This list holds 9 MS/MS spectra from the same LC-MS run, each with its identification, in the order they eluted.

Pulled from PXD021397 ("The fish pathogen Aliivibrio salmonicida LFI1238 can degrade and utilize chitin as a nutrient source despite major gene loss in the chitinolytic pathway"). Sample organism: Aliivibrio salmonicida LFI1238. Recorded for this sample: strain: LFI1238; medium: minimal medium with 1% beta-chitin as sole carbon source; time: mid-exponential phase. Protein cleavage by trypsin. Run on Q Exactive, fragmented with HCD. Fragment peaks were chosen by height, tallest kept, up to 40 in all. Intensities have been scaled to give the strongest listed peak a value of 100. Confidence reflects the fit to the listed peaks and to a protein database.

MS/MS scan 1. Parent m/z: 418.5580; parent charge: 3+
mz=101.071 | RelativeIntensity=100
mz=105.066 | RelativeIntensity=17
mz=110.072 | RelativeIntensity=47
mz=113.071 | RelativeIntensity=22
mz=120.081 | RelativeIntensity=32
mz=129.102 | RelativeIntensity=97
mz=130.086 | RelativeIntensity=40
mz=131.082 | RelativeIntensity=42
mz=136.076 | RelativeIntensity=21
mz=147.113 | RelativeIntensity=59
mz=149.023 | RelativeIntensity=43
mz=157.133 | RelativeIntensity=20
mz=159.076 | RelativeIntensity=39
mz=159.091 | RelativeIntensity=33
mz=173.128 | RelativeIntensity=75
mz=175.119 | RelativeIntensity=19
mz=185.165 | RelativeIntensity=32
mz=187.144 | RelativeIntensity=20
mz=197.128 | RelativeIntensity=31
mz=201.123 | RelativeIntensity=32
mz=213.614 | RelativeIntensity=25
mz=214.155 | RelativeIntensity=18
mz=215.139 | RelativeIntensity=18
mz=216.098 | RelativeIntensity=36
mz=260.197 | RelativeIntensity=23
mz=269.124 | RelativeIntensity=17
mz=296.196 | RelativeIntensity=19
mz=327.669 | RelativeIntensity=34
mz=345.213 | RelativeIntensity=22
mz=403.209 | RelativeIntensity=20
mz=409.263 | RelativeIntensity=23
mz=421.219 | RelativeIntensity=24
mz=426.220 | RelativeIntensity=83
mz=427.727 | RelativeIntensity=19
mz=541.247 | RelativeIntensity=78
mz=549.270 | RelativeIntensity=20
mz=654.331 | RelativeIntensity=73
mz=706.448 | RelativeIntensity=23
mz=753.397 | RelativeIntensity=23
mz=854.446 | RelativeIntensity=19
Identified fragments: Imm-Q 101.071; y(4) 426.220; y(5) 541.247; y(6) 654.331; Imm-H 110.072; a(2) 131.082; b(2) 159.076; y(6)^2+ 327.669; y(4)^2+ 213.614; y(7) 753.397; y(8)^2+ 427.727; y(1) 175.119; y(8) 854.446; b(3)-H2O 269.124
Top candidate: ASQLTVIDGHGR
Confidence: 99%
Alternatives: none close
Calculated monoisotopic mass: 1252.6524 Da | Matched intensity: 43% | From protein: DNA-directed RNA polymerase subunit beta' (rpoC, B6ENR2) | Taxon: Aliivibrio salmonicida

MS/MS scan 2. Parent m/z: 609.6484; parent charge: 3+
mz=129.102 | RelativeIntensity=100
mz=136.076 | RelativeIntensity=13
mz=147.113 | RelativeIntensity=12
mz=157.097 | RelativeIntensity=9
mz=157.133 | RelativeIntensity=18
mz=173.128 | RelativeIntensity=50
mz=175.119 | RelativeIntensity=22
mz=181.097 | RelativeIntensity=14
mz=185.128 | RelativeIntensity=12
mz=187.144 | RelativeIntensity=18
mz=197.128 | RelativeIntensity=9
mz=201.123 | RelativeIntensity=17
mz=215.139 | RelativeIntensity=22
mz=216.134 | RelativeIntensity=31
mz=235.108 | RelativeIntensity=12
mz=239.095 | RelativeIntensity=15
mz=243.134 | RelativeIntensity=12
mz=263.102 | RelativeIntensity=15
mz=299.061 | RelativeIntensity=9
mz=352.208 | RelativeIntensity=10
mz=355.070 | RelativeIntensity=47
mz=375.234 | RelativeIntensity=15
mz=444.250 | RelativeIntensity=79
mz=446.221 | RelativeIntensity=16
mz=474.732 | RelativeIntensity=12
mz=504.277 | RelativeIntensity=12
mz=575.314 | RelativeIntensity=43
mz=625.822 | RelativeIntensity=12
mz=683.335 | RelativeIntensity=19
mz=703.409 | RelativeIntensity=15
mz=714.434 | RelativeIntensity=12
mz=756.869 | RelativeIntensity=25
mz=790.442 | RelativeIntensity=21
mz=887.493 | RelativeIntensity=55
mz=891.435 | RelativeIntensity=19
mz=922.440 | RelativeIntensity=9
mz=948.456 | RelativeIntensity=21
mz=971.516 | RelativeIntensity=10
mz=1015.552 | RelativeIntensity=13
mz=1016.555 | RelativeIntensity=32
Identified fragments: y(8)^2+ 444.250; y(8) 887.493; y(5) 575.314; y(13)^2+ 756.869; y(1) 175.119; y(7) 790.442; y(12)^2+ 683.335; y(6) 703.409; y(3) 375.234; y(4) 504.277; y(11)^2+ 625.822; y(6)^2+ 352.208
Top candidate: VSKFDFTDPSKAESIR
Confidence: 99%
Alternatives: none close
Calculated monoisotopic mass: 1825.9210 Da | Matched intensity: 36% | From protein: DUF3010 domain-containing protein (VSAL_II0589, B6ERL0) | Taxon: Aliivibrio salmonicida

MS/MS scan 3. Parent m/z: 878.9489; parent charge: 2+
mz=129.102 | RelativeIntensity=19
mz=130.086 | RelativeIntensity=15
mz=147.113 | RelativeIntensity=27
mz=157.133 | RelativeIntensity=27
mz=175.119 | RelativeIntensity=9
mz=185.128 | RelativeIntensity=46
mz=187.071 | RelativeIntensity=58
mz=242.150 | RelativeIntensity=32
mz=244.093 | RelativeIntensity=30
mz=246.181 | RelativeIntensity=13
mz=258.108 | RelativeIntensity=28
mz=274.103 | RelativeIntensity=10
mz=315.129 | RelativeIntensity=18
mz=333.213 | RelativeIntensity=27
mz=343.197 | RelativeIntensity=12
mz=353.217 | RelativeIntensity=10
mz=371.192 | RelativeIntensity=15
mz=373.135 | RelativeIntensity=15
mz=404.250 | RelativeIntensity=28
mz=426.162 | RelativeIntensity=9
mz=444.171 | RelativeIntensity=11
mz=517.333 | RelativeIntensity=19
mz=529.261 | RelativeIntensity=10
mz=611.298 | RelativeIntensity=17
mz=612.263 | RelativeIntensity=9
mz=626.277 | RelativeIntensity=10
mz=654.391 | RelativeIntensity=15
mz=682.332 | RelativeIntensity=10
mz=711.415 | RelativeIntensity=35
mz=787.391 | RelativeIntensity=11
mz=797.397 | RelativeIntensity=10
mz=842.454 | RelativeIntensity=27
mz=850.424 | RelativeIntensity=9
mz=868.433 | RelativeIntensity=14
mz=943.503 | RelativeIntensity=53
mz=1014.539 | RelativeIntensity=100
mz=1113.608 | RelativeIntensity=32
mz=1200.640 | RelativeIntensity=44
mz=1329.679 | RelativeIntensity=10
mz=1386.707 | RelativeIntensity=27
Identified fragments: y(10) 1014.539; int GE 187.071; y(9) 943.503; b(2) 185.128; y(12) 1200.640; y(7) 711.415; b(3) 242.150; y(11) 1113.608; int GEG 244.093; int AGE 258.108; y(4) 404.250; y(1) 147.113; a(2) 157.133; y(3) 333.213; y(8) 842.454; y(14) 1386.707; y(5) 517.333; y(1)-H2O 129.102; int AGEG 315.129; y(1)-NH3 130.086; b(4) 371.192; y(6) 654.391; int GEGE 373.135; y(2) 246.181; a(4) 343.197; int GES 274.103; y(13) 1329.679; b(7)-H2O 626.277
Top candidate: IAGEGESVATMGHLASVK
Confidence: 99%
Alternatives: none close
Calculated monoisotopic mass: 1755.8825 Da | Matched intensity: 86% | From protein: Beta-ketoacyl-[acyl-carrier-protein] synthase III (fabH, B6EIZ8) | Taxon: Aliivibrio salmonicida

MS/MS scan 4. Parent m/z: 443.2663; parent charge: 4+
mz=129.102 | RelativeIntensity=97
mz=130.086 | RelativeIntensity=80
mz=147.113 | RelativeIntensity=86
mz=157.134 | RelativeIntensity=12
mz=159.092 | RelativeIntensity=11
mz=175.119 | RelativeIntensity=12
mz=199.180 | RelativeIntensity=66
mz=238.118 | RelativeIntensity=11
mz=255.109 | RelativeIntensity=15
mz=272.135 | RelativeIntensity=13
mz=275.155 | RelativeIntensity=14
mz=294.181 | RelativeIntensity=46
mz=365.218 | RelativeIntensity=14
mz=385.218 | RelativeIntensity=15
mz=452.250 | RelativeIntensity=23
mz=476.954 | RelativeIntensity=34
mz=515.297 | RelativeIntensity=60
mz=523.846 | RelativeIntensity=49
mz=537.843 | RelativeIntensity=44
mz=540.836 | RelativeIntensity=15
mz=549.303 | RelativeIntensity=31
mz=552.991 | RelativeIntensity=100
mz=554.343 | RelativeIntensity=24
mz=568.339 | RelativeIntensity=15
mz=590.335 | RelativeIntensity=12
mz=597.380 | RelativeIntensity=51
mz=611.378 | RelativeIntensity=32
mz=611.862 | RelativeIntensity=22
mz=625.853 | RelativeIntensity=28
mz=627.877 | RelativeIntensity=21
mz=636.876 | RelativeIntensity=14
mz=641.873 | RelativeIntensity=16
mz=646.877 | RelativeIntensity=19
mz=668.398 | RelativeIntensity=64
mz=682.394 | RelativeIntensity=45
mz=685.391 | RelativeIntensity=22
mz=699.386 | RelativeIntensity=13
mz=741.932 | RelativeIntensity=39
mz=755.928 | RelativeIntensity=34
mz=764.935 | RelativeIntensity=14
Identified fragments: y(14)^3+ 552.991; y(1)-H2O 129.102; y(1) 147.113; y(1)-NH3 130.086; a(2) 199.180; y(13)^3+ 515.297; y(2) 294.181; b(9)^2+ 537.843; y(12)^3+ 476.954; b(10)^2+ 611.378; y(5) 549.303; y(4) 452.250; y(11)-H2O^2+ 627.877; int IDR 385.218; y(5)^2+ 275.155; y(11)^2+ 636.876; y(3) 365.218; int DR 272.135
Top candidate: LIDRPIRPLFPSAFK
Confidence: 99%
Alternatives: none close
Calculated monoisotopic mass: 1769.0352 Da | Matched intensity: 59% | From protein: Polyribonucleotide nucleotidyltransferase (pnp, B6ENE6) | Taxon: Aliivibrio salmonicida

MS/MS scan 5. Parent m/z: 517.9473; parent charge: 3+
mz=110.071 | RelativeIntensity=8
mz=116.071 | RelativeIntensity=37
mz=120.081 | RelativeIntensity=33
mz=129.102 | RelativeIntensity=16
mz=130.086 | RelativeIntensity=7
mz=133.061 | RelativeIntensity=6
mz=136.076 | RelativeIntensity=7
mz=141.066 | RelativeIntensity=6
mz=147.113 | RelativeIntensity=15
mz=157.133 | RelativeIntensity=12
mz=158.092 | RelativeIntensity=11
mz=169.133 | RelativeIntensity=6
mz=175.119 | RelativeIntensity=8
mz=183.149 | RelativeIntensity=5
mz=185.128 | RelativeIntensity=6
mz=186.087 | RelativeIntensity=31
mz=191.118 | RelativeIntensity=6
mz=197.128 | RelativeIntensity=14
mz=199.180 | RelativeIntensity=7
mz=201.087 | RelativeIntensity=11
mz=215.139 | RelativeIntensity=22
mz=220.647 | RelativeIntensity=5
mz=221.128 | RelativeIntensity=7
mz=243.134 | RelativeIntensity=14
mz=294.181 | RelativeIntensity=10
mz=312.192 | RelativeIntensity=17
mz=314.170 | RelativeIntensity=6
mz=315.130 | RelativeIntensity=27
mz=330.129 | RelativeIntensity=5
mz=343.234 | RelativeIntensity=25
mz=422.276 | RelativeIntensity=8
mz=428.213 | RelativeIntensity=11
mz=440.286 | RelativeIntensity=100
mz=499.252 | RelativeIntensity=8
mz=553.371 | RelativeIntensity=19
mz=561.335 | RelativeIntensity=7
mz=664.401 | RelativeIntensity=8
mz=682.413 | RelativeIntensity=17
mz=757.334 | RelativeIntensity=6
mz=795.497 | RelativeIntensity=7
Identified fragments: y(4) 440.286; b(2) 186.087; b(3) 315.130; y(3) 343.234; int EI-CO 215.139; y(5) 553.371; y(6) 682.413; y(1)-H2O 129.102; y(1) 147.113; int EI 243.134; int PV 197.128; int IA-CO 157.133; b(4) 428.213; a(2) 158.092; int AE 201.087; int PPV 294.181; b(5) 499.252; y(6)-H2O 664.401; y(4)-H2O 422.276; y(1)-NH3 130.086; y(7) 795.497; b(7) 757.334; int IA 185.128; int AEI 314.170; int PV-CO 169.133; int AEE 330.129; y(4)^2+ 220.647
Top candidate: NAEIAEELELPPVK
Confidence: 99%
Alternatives: none close
Calculated monoisotopic mass: 1550.8192 Da | Matched intensity: 73% | From protein: Iron-sulfur cluster assembly scaffold protein IscU (VSAL_I0718, B6EGX6) | Taxon: Aliivibrio salmonicida

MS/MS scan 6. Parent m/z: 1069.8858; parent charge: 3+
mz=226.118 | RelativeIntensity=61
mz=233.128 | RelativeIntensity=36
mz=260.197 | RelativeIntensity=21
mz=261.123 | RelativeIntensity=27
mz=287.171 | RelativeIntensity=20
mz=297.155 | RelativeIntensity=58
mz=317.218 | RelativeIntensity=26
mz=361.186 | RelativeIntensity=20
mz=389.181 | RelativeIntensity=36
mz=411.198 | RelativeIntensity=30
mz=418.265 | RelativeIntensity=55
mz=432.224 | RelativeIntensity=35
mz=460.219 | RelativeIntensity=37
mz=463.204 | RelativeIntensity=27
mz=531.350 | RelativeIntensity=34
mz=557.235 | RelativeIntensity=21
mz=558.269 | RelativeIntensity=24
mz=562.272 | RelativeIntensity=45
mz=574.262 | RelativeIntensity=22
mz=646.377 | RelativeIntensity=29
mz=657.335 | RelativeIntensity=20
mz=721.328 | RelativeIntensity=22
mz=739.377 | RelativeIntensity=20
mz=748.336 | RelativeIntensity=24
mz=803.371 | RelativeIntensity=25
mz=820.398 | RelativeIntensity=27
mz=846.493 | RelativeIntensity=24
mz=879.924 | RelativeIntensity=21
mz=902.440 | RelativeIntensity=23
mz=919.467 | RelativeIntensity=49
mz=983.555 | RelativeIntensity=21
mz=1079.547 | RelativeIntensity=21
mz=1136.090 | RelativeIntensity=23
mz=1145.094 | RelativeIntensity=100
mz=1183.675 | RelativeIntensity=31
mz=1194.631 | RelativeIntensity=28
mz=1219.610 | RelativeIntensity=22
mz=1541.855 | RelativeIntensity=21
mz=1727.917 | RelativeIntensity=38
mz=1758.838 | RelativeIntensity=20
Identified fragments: y(23)^2+ 1145.094; int PQ 226.118; int PQA 297.155; y(4) 418.265; b(8) 919.467; int PGHGNV 562.272; y(17) 1727.917; b(4) 460.219; a(2) 233.128; b(3) 389.181; a(4) 432.224; y(5) 531.350; y(11) 1183.675; int PQAN 411.198; y(6) 646.377; y(24)^2+ 1194.631; b(7) 820.398; b(2) 261.123; int PGHGN 463.204; y(3) 317.218; b(7)-NH3 803.371; int PQANF 558.269; y(8) 846.493; b(8)-NH3 902.440; y(23)-H2O^2+ 1136.090; b(5) 574.262; b(6) 721.328; y(2) 260.197; y(9) 983.555; b(5)-NH3 557.235; y(15) 1541.855; a(3) 361.186; int PQANFV 657.335; int TGK 287.171
Top candidate: YPQANFVVPGHGNVGEGTSIISHTVDITGKI
Confidence: 99%
Alternatives: none close
Calculated monoisotopic mass: 3206.6360 Da | Matched intensity: 90% | From protein: beta-lactamase (VSAL_I1214, B6EJN4) | Taxon: Aliivibrio salmonicida

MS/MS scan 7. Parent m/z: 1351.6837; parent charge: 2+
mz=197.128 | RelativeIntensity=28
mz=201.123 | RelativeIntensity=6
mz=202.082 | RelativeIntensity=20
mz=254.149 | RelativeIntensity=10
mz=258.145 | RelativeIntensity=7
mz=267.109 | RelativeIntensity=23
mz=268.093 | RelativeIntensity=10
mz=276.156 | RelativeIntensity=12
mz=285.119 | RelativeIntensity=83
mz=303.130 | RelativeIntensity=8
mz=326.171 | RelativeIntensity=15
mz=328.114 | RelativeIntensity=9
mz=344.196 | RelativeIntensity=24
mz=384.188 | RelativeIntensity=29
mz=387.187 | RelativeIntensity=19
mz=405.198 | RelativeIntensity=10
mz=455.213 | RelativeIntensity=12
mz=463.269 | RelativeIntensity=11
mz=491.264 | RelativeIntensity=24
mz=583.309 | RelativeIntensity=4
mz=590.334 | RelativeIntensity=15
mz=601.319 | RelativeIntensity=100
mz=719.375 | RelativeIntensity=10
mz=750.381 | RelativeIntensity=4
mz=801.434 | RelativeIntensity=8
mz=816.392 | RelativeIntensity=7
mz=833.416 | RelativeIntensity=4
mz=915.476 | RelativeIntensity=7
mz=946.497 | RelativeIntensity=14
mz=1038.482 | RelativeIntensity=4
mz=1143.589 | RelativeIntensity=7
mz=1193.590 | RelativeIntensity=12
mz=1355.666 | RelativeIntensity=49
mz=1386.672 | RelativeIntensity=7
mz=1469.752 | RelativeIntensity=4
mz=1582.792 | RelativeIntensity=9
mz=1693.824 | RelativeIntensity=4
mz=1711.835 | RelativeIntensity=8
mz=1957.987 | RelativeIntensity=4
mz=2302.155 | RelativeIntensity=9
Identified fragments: y(5) 601.319; b(3)-H2O 285.119; y(12) 1355.666; b(4)-H2O 384.188; int VP 197.128; int PVF 344.196; int PVFF 491.264; b(2) 202.082; y(3)-H2O 387.187; int LPD 326.171; int PVFFV 590.334; y(2) 276.156; int PVEE 455.213; int PVFFVE 719.375; y(3) 405.198; int PDD 328.114; y(14) 1582.792; y(15) 1711.835; b(3) 303.130; y(7) 801.434; y(8) 915.476; y(2)-H2O 258.145; y(10) 1143.589; int TV 201.123; y(17) 1957.987; y(5)-H2O 583.309; y(15)-H2O 1693.824
Top candidate: NSTVPVFFVENLPDDLNSLPVEEK
Confidence: 99%
Alternatives: none close
Calculated monoisotopic mass: 2701.3487 Da | Matched intensity: 82% | From protein: Exported amidase (VSAL_I1243, B6EJY1) | Taxon: Aliivibrio salmonicida

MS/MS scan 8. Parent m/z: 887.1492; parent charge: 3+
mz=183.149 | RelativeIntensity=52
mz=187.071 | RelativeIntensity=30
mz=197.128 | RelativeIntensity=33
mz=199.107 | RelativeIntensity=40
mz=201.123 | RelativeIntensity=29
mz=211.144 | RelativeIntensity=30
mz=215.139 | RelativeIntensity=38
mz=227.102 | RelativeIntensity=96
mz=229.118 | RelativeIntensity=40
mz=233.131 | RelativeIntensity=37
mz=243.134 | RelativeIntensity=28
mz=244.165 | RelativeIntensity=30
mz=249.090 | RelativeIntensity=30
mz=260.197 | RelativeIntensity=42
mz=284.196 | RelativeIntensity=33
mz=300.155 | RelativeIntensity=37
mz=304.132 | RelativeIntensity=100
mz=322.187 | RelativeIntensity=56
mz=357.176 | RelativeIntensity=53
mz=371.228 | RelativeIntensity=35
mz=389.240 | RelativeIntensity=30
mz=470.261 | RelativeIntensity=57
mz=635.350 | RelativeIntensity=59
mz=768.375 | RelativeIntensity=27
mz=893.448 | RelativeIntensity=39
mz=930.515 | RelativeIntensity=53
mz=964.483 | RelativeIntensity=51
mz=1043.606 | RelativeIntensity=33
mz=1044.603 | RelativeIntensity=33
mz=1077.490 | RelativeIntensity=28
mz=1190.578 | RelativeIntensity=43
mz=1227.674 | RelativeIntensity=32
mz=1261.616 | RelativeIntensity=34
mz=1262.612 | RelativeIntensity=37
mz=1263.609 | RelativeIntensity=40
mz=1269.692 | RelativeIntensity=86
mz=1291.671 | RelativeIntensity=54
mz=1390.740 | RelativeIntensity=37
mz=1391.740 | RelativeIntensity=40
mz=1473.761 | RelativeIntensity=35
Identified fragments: b(3) 304.132; y(11) 1269.692; y(11)^2+ 635.350; b(11) 1291.671; y(8) 930.515; y(2) 260.197; b(12) isotope 1391.740; int EIG 300.155; b(12) 1390.740; y(3)-H2O 371.228; y(9) isotope 1044.603; y(9) 1043.606; b(11)-CH4SO 1227.674; y(3) 389.240
Top candidate: GVM(+15.99)LTELFRVEVPEIGEELIEIK
Confidence: 90%
Alternatives: none close
Calculated monoisotopic mass: 2658.4190 Da | Matched intensity: 39% | From protein: Transcription termination/antitermination protein NusA (nusA, B6ENE1) | Taxon: Aliivibrio salmonicida

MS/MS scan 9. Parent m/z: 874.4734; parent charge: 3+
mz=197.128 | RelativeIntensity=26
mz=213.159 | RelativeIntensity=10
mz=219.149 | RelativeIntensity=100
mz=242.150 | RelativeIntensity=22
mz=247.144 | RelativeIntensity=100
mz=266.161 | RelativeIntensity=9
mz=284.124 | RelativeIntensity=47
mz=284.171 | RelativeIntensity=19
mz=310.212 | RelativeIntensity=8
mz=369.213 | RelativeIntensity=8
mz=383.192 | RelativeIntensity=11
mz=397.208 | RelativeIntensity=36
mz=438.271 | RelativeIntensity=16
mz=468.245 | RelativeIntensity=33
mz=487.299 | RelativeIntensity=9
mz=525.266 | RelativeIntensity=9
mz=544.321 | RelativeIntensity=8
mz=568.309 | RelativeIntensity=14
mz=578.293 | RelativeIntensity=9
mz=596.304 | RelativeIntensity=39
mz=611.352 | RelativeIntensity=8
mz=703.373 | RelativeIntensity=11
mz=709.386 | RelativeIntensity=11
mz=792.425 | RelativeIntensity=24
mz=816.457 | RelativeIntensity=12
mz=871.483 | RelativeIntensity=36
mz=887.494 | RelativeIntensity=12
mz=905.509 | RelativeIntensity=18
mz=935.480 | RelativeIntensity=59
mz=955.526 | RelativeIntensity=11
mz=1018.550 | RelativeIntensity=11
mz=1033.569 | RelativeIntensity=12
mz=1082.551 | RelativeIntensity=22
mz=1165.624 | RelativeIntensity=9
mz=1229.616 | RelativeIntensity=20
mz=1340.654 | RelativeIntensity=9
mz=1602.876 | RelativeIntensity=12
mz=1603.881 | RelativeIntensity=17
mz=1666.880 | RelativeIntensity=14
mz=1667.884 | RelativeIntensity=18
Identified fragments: a(2) 219.149; b(2) 247.144; y(7) 935.480; int PGE 284.124; y(7)-CH4SO 871.483; int LPGE 397.208; y(7)^2+ 468.245; int PV 197.128; y(21)^3+ 792.425; y(8) 1082.551; int LQ 242.150; y(9) 1229.616; y(2) 284.171; y(13) isotope 1667.884; y(13)-CH4SO isotope 1603.881; int PVLQ 438.271; y(13) 1666.880; y(13)-CH4SO 1602.876; b(10) 955.526; y(8)-CH4SO 1018.550; int VL 213.159; y(2)-H2O 266.161; y(10)-NH3 1340.654; y(9)-CH4SO 1165.624; int PGELAG 525.266; y(4) 544.321; int VLP 310.212
Top candidate: FVLPGELAGAPVLQFFPFM(+15.99)FLHK
Confidence: 90%
Alternatives: none close
Calculated monoisotopic mass: 2620.3916 Da | Matched intensity: 80% | From protein: ATPase (VSAL_II0484, B6ERA7) | Taxon: Aliivibrio salmonicida